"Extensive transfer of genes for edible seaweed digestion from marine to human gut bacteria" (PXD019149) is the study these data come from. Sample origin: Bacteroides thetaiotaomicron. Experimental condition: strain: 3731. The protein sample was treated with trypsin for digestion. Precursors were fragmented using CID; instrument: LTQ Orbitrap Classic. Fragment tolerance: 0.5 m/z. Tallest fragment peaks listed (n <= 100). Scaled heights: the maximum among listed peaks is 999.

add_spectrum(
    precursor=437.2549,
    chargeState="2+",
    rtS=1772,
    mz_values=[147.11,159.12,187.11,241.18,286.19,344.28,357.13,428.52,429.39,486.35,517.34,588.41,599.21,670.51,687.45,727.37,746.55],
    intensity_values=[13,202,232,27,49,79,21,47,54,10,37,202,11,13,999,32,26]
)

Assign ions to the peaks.
y1 +K 147.11, y4 +ELQ 517.34, y5 +A 588.41, y6 +V 687.45, y6(2+) 344.28, b2 +SV 187.11, b3 +V 286.19, b4 +A 357.13, b5 +E 486.35, b7 +LQ 727.37, a2 159.12

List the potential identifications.
* SVVAELQK [99%]

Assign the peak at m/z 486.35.
Ion: b5. m/z: 486.35. Corresponds to the first 5 residues (SVVAE), charge 1+.

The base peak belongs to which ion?
m/z: 687.45 | Ion: y6 | Description: the last 6 residues (VAELQK), charge 1+